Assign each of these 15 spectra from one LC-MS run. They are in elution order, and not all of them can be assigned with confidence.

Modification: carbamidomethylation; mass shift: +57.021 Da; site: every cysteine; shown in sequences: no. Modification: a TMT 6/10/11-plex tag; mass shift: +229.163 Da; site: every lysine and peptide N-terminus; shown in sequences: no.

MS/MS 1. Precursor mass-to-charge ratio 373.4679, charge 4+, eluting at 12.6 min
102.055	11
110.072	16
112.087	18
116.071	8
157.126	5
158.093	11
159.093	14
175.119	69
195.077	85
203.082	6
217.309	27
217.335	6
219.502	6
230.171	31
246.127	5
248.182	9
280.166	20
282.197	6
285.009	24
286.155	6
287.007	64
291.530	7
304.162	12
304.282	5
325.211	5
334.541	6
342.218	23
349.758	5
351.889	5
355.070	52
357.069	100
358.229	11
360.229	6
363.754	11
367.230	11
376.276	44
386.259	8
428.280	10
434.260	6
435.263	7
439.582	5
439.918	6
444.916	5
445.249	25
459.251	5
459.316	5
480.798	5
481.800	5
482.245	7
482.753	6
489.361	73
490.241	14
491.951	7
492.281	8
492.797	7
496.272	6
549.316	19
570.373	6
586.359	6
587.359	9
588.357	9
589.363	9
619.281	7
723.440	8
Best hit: none found
Measured neutral mass: 1489.842 Da

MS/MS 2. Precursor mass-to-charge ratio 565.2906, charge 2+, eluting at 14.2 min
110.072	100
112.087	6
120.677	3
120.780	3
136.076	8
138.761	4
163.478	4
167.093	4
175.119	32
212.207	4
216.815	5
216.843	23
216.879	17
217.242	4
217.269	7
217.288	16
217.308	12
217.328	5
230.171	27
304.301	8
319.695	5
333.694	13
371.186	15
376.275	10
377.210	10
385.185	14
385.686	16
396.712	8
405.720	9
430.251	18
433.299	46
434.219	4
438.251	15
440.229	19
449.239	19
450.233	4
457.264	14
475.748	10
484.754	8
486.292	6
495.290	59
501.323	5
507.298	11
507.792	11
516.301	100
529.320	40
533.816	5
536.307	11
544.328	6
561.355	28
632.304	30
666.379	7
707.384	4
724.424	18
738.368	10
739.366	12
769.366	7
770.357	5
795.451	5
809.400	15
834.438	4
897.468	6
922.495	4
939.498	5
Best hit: not identified
Measured neutral mass: 1128.567 Da

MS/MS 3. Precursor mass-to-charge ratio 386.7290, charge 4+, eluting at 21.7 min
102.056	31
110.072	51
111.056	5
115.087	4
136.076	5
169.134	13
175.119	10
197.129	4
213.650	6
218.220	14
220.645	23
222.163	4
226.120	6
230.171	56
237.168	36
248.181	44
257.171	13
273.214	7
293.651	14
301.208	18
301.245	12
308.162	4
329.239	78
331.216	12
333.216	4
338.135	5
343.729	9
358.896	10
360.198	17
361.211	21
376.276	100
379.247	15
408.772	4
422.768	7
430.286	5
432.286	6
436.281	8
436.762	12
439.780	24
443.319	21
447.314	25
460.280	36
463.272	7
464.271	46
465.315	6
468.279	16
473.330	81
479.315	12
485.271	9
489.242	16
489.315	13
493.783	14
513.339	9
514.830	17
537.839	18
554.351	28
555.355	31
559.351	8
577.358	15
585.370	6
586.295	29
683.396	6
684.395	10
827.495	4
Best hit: none found
Measured neutral mass: 1542.887 Da

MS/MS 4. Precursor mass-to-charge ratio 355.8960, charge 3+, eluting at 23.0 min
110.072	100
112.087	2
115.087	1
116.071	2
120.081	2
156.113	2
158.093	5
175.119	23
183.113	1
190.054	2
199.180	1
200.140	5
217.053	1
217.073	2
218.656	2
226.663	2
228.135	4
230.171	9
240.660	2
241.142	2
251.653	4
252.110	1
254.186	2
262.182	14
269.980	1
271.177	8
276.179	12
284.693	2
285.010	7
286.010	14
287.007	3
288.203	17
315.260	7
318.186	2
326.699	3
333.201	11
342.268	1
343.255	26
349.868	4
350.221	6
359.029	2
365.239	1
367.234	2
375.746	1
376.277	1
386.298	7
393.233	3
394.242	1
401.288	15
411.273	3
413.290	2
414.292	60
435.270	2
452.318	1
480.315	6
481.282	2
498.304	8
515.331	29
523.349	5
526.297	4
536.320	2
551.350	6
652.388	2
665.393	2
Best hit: ALHNLLR (prob. 0.70); another sequence or form (prob. 0.30)
Measured neutral mass: 1064.666 Da
Marked peaks:
110.072	100	imm H
112.087	2	imm R-NH3
115.087	1	?
116.071	2	?
120.081	2	?
156.113	2	?
158.093	5	y1-NH3
175.119	23	y1
183.113	1	?
190.054	2	?
199.180	1	?
200.140	5	int. NL-CO
217.053	1	?
217.073	2	?
218.656	2	?
226.663	2	?
228.135	4	int. NL
230.171	9	cleaved tag
240.660	2	?
241.142	2	?
251.653	4	?
252.110	1	int. HN
254.186	2	?
262.182	14	?
269.980	1	?
271.177	8	y2-NH3
276.179	12	b3++
284.693	2	?
285.010	7	?
286.010	14	?
287.007	3	?
288.203	17	y2
315.260	7	?
318.186	2	y5-NH3++
326.699	3	y5++
333.201	11	b4++
342.268	1	?
343.255	26	?
349.868	4	?
350.221	6	p-NH3+++
359.029	2	?
365.239	1	?
367.234	2	?
375.746	1	?
376.277	1	?
386.298	7	a2
393.233	3	?
394.242	1	?
401.288	15	y3
411.273	3	?
413.290	2	?
414.292	60	b2
435.270	2	?
452.318	1	?
480.315	6	?
481.282	2	?
498.304	8	y4-NH3
515.331	29	y4
523.349	5	?
526.297	4	?
536.320	2	?
551.350	6	b3
652.388	2	y5
665.393	2	b4

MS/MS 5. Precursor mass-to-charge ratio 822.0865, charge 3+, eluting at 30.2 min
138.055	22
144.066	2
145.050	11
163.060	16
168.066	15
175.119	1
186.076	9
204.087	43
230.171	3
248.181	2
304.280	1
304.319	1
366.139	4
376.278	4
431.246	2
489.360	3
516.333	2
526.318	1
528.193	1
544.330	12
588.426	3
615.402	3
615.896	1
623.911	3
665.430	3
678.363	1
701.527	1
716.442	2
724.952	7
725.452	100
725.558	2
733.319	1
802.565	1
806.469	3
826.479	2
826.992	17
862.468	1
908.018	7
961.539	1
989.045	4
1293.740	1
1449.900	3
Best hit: unidentified
Measured neutral mass: 2463.238 Da

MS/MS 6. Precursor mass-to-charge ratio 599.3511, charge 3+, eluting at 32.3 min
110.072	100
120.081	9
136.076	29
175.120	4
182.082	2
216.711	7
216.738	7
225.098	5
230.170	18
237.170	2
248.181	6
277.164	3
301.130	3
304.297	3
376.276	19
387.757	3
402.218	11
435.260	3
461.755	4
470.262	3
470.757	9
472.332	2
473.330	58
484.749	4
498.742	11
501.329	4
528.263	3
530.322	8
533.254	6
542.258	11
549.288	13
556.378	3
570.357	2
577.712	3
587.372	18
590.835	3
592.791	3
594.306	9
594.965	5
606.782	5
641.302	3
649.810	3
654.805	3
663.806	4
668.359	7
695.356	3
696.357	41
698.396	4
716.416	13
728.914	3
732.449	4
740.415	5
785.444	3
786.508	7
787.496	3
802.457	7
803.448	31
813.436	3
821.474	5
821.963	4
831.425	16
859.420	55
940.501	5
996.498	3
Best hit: not identified
Measured neutral mass: 1795.031 Da
Some peaks fit a peptide that may have been co-isolated: GDFFYHSENPK (3+, m/z 600.31): 376.276 [y1], 402.218 [b2], 473.330 [y2], 549.288 [b3], 587.372 [y3], 696.357 [b4], 716.416 [y4], 803.448 [y5], 859.420 [b5], 940.501 [y6]

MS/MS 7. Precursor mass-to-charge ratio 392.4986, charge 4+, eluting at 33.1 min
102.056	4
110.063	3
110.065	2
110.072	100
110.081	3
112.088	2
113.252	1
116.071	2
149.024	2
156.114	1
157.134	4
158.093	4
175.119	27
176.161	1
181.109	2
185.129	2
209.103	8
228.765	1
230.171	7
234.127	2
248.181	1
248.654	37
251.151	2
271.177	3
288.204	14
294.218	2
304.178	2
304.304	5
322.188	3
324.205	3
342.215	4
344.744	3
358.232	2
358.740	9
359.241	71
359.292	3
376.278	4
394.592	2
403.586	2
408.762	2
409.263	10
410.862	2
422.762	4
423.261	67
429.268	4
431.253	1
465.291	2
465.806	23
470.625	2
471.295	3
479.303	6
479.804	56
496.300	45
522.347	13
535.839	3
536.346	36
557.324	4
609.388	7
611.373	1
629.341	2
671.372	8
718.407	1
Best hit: KEELLHALR (prob. 0.95)
Calculated mass: 1565.9659 Da | Error: -0.4 ppm | Taxon: Rattus norvegicus | Measured neutral mass: 1565.965 Da
Marked peaks:
102.056	4	imm E
110.063	3	?
110.065	2	?
110.072	100	imm H
110.081	3	?
112.088	2	imm R-NH3
113.252	1	?
116.071	2	?
149.024	2	?
156.114	1	?
157.134	4	int. AL-CO
158.093	4	y1-NH3
175.119	27	y1
176.161	1	?
181.109	2	int. HA-CO
185.129	2	int. AL
209.103	8	int. HA
228.765	1	?
230.171	7	cleaved tag
234.127	2	?
248.181	1	?
248.654	37	y4++
251.151	2	int. LH
271.177	3	y2-NH3
288.204	14	y2
294.218	2	b1++
304.178	2	?
304.304	5	?
322.188	3	int. LHA
324.205	3	?
342.215	4	y3-NH3
344.744	3	?
358.232	2	?
358.740	9	b2++
359.241	71	y3
359.292	3	?
376.278	4	?
394.592	2	?
403.586	2	b6+++
408.762	2	?
409.263	10	?
410.862	2	?
422.762	4	?
423.261	67	b3++
429.268	4	?
431.253	1	?
465.291	2	?
465.806	23	?
470.625	2	?
471.295	3	b4-NH3++
479.303	6	?
479.804	56	b4++
496.300	45	y4
522.347	13	?
535.839	3	?
536.346	36	b5++
557.324	4	?
609.388	7	y5
611.373	1	?
629.341	2	?
671.372	8	?
718.407	1	?

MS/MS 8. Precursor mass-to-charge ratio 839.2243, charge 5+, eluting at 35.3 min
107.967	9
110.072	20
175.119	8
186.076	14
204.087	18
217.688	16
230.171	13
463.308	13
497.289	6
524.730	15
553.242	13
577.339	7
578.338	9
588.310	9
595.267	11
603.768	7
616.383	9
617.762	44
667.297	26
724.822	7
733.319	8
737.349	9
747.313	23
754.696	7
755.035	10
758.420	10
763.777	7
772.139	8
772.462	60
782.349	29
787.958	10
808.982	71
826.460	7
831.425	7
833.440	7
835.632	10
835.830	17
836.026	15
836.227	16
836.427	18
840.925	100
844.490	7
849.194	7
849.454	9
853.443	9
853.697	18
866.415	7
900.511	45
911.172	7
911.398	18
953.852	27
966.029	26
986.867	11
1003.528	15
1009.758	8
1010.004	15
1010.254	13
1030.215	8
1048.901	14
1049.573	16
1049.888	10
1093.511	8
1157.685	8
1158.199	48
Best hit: unknown
Measured neutral mass: 4191.085 Da

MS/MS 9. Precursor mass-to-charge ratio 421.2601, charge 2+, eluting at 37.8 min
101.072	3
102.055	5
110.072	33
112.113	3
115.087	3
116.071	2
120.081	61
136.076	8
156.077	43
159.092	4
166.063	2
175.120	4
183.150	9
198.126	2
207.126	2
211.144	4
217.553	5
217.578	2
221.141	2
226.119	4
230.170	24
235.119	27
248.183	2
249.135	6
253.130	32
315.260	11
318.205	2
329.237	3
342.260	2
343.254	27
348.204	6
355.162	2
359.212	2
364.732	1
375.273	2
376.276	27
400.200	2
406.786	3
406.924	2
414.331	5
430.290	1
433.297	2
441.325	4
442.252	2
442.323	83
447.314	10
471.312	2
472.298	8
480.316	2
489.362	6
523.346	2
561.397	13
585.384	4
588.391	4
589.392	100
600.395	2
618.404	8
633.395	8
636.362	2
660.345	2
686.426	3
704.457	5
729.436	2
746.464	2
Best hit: no peptide assigned
Measured neutral mass: 840.506 Da

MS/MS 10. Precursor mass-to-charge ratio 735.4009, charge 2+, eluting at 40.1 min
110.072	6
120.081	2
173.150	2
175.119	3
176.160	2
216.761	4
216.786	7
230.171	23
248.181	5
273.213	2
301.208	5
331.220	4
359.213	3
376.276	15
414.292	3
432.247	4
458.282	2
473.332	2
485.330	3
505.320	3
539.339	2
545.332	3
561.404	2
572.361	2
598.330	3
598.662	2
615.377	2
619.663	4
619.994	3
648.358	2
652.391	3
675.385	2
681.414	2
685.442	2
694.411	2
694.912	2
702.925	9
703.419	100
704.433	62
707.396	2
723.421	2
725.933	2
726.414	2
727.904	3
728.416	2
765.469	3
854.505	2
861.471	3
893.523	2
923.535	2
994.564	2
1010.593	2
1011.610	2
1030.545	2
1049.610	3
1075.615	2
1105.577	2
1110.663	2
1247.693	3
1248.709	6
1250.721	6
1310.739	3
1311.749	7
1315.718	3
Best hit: AMLWM[Oxidation]SEK (prob. 0.90)
Calculated mass: 1468.7824 Da | Error: +3.3 ppm | Taxon: Rattus norvegicus | Measured neutral mass: 1468.787 Da
Marked peaks:
110.072	6	?
120.081	2	?
173.150	2	?
175.119	3	?
176.160	2	?
216.761	4	?
216.786	7	?
230.171	23	cleaved tag
248.181	5	?
273.213	2	a1
301.208	5	b1
331.220	4	?
359.213	3	?
376.276	15	y1
414.292	3	?
432.247	4	b2
458.282	2	?
473.332	2	?
485.330	3	?
505.320	3	y2
539.339	2	?
545.332	3	b3
561.404	2	?
572.361	2	?
598.330	3	?
598.662	2	?
615.377	2	?
619.663	4	?
619.994	3	?
648.358	2	?
652.391	3	?
675.385	2	y4-CH4SO
681.414	2	?
685.442	2	?
694.411	2	?
694.912	2	?
702.925	9	?
703.419	100	?
704.433	62	?
707.396	2	?
723.421	2	?
725.933	2	?
726.414	2	?
727.904	3	?
728.416	2	?
765.469	3	?
854.505	2	?
861.471	3	y5-CH4SO
893.523	2	?
923.535	2	?
994.564	2	?
1010.593	2	?
1011.610	2	?
1030.545	2	?
1049.610	3	?
1075.615	2	?
1105.577	2	?
1110.663	2	?
1247.693	3	?
1248.709	6	?
1250.721	6	?
1310.739	3	?
1311.749	7	?
1315.718	3	?

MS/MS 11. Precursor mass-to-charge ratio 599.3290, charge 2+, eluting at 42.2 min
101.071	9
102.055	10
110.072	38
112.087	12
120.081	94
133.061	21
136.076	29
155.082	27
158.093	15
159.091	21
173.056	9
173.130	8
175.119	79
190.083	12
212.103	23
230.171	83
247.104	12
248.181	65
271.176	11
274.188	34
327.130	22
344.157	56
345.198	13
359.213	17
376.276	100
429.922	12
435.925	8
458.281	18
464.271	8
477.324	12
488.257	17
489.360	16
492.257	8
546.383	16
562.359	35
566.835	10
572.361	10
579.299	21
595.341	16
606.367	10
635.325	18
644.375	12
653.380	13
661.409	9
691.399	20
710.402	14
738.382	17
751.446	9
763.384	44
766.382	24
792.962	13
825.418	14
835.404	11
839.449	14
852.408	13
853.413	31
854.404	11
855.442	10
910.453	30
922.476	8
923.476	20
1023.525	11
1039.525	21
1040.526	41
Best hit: EEFQFLR (prob. 0.85); another sequence or form (prob. 0.15)
Calculated mass: 1196.6393 Da | Error: +3.5 ppm | Taxon: Rattus norvegicus | Measured neutral mass: 1196.643 Da
Marked peaks:
101.071	9	imm Q
102.055	10	imm E
110.072	38	?
112.087	12	imm R-NH3
120.081	94	imm F
133.061	21	?
136.076	29	?
155.082	27	?
158.093	15	y1-NH3
159.091	21	?
173.056	9	?
173.130	8	?
175.119	79	y1
190.083	12	?
212.103	23	?
230.171	83	cleaved tag
247.104	12	?
248.181	65	?
271.176	11	y2-NH3
274.188	34	?
327.130	22	?
344.157	56	?
345.198	13	?
359.213	17	b1
376.276	100	?
429.922	12	?
435.925	8	?
458.281	18	?
464.271	8	?
477.324	12	?
488.257	17	b2
489.360	16	?
492.257	8	?
546.383	16	?
562.359	35	?
566.835	10	?
572.361	10	?
579.299	21	?
595.341	16	?
606.367	10	?
635.325	18	b3
644.375	12	?
653.380	13	?
661.409	9	?
691.399	20	?
710.402	14	y5
738.382	17	?
751.446	9	?
763.384	44	b4
766.382	24	?
792.962	13	?
825.418	14	?
835.404	11	?
839.449	14	y6
852.408	13	?
853.413	31	?
854.404	11	?
855.442	10	?
910.453	30	b5
922.476	8	?
923.476	20	?
1023.525	11	?
1039.525	21	?
1040.526	41	?

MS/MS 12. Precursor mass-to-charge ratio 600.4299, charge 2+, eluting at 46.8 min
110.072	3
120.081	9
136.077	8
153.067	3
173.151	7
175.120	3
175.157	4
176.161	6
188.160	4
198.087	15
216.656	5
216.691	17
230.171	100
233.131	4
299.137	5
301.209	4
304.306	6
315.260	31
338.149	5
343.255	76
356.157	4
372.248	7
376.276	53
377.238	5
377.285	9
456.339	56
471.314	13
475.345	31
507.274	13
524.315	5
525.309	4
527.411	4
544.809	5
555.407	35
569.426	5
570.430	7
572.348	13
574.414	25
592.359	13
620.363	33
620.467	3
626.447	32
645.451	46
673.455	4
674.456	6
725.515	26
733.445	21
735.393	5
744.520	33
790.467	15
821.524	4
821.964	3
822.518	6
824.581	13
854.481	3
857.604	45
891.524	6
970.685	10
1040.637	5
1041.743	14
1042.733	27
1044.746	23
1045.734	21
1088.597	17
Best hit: ILVAVVK (prob. 0.85); another sequence or form (prob. 0.15)
Calculated mass: 1198.8419 Da | Error: +2.8 ppm | Measured neutral mass: 1198.845 Da
Marked peaks:
110.072	3	?
120.081	9	?
136.077	8	?
153.067	3	?
173.151	7	?
175.120	3	?
175.157	4	?
176.161	6	?
188.160	4	?
198.087	15	?
216.656	5	?
216.691	17	?
230.171	100	cleaved tag
233.131	4	?
299.137	5	?
301.209	4	?
304.306	6	?
315.260	31	a1
338.149	5	?
343.255	76	b1
356.157	4	?
372.248	7	?
376.276	53	y1
377.238	5	?
377.285	9	?
456.339	56	b2
471.314	13	?
475.345	31	y2
507.274	13	?
524.315	5	?
525.309	4	?
527.411	4	a3
544.809	5	?
555.407	35	b3
569.426	5	?
570.430	7	?
572.348	13	?
574.414	25	y3
592.359	13	?
620.363	33	?
620.467	3	?
626.447	32	b4
645.451	46	y4
673.455	4	?
674.456	6	?
725.515	26	b5
733.445	21	?
735.393	5	?
744.520	33	y5
790.467	15	?
821.524	4	?
821.964	3	?
822.518	6	?
824.581	13	b6
854.481	3	?
857.604	45	y6
891.524	6	?
970.685	10	?
1040.637	5	?
1041.743	14	?
1042.733	27	?
1044.746	23	?
1045.734	21	?
1088.597	17	?

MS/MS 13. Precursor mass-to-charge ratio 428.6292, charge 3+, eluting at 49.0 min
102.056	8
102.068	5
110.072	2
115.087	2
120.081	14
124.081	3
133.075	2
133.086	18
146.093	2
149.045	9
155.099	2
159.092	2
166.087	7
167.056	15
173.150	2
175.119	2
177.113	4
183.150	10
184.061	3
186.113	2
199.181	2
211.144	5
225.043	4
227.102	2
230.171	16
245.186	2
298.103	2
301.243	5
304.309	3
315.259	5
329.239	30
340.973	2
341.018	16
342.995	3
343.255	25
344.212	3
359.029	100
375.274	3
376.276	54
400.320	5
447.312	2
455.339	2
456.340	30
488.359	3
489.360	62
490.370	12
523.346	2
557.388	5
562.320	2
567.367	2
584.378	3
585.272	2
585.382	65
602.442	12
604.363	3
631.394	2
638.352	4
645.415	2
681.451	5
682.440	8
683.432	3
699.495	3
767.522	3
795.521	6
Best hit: LLEPLLK (prob. 0.70); LIEPLIK (prob. 0.15)
Measured neutral mass: 1282.866 Da
Marked peaks for the first candidate:
102.056	8	imm E
102.068	5	?
110.072	2	?
115.087	2	?
120.081	14	?
124.081	3	?
133.075	2	?
133.086	18	?
146.093	2	?
149.045	9	?
155.099	2	?
159.092	2	?
166.087	7	?
167.056	15	?
173.150	2	?
175.119	2	?
177.113	4	?
183.150	10	int. PL-CO
184.061	3	?
186.113	2	?
199.181	2	?
211.144	5	int. PL
225.043	4	?
227.102	2	int. EP
230.171	16	cleaved tag
245.186	2	y2++
298.103	2	?
301.243	5	?
304.309	3	?
315.259	5	a1
329.239	30	?
340.973	2	?
341.018	16	?
342.995	3	?
343.255	25	b1
344.212	3	?
359.029	100	?
375.274	3	?
376.276	54	y1
400.320	5	?
447.312	2	?
455.339	2	?
456.340	30	b2
488.359	3	?
489.360	62	y2
490.370	12	?
523.346	2	?
557.388	5	a3
562.320	2	?
567.367	2	b3-H2O
584.378	3	?
585.272	2	?
585.382	65	b3
602.442	12	y3
604.363	3	?
631.394	2	?
638.352	4	?
645.415	2	?
681.451	5	?
682.440	8	b4
683.432	3	?
699.495	3	y4
767.522	3	a5
795.521	6	b5

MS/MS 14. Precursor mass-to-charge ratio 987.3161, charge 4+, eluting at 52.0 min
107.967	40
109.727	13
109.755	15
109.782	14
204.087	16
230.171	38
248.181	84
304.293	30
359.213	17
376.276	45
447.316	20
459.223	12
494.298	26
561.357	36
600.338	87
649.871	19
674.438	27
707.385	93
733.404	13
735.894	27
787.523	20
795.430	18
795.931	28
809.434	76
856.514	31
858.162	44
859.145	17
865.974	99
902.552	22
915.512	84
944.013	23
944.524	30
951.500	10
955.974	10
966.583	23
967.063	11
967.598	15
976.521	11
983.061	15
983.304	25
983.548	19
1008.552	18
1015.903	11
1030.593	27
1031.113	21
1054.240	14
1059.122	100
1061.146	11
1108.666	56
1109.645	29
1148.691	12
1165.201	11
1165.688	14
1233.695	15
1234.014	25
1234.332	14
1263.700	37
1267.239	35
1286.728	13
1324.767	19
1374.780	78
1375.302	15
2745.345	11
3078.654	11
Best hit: no confident match
Measured neutral mass: 3945.235 Da

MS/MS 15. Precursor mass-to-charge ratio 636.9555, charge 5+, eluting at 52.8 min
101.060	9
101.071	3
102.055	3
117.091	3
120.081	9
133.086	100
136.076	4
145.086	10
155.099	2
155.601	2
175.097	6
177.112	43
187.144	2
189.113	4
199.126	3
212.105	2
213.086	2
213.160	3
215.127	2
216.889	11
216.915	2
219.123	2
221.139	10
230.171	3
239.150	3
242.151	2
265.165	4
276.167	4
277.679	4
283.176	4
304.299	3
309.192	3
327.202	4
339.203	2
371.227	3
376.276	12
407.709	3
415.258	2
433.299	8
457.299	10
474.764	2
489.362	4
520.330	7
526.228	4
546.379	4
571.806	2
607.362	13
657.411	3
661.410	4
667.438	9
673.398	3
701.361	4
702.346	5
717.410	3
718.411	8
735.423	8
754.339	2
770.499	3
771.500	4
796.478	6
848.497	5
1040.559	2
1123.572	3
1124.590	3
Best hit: GLGPIEEDTILVIDPNNAEILQSSGK (prob. 0.90)
Calculated mass: 3179.7331 Da | Error: +2.5 ppm | Taxon: Rattus norvegicus | Measured neutral mass: 3179.741 Da
Marked peaks:
101.060	9	?
101.071	3	imm Q
102.055	3	imm E
117.091	3	?
120.081	9	?
133.086	100	?
136.076	4	?
145.086	10	?
155.099	2	?
155.601	2	?
175.097	6	?
177.112	43	?
187.144	2	?
189.113	4	?
199.126	3	?
212.105	2	?
213.086	2	?
213.160	3	?
215.127	2	?
216.889	11	?
216.915	2	?
219.123	2	?
221.139	10	?
230.171	3	cleaved tag
239.150	3	?
242.151	2	?
265.165	4	?
276.167	4	?
277.679	4	?
283.176	4	?
304.299	3	?
309.192	3	?
327.202	4	?
339.203	2	?
371.227	3	?
376.276	12	y1
407.709	3	?
415.258	2	?
433.299	8	y2
457.299	10	b3
474.764	2	?
489.362	4	?
520.330	7	y3
526.228	4	int. PNNAE
546.379	4	?
571.806	2	?
607.362	13	y4
657.411	3	?
661.410	4	?
667.438	9	b5
673.398	3	?
701.361	4	?
702.346	5	?
717.410	3	y5-H2O
718.411	8	?
735.423	8	y5
754.339	2	?
770.499	3	?
771.500	4	?
796.478	6	b6
848.497	5	y6
1040.559	2	b8
1123.572	3	?
1124.590	3	?

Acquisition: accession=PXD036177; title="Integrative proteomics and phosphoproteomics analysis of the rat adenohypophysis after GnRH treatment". The sample analysed here came from Rattus norvegicus. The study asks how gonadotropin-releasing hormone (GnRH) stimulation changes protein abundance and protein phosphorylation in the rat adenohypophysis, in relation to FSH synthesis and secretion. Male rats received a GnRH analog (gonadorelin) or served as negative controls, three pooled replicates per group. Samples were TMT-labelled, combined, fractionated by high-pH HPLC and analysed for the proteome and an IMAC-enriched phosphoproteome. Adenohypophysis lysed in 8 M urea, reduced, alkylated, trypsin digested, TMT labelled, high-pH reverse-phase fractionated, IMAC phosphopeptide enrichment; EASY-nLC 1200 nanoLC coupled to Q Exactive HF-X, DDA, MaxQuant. Sample conditions: material: adenohypophysis; multiplexed conditions: negative control and GnRH (gonadorelin) treated. Enzyme used for proteolysis: trypsin. Fragmentation type: HCD.